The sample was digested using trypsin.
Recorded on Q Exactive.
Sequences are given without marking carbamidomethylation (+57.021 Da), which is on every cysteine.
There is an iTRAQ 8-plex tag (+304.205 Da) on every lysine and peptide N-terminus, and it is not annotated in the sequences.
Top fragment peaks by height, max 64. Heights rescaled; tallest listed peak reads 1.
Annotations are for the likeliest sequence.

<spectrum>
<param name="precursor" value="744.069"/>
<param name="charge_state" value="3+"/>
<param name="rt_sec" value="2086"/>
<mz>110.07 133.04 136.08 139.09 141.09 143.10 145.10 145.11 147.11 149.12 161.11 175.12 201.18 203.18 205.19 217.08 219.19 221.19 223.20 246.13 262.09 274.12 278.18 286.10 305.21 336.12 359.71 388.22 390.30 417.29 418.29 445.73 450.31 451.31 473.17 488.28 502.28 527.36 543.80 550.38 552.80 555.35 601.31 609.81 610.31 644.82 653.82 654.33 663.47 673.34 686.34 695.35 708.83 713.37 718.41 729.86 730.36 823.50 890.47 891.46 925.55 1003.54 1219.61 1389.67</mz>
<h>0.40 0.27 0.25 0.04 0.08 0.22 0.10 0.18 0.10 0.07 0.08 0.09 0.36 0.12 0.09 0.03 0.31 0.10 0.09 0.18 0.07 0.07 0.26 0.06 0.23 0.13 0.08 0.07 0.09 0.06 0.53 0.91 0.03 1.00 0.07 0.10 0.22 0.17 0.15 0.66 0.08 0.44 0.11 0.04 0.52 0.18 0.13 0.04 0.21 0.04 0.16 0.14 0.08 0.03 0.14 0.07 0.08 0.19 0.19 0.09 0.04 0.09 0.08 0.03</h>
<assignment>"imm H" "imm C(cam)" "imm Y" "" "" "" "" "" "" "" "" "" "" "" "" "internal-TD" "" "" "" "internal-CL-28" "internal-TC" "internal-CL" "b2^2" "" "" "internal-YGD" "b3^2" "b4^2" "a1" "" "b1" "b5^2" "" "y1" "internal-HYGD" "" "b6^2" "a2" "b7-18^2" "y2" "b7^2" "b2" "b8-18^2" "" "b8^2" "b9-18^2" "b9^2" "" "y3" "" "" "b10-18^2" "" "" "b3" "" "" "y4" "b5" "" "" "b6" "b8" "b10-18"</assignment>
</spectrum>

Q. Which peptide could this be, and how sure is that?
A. LHYGDLTDSTCLVK
Reliability: 0.99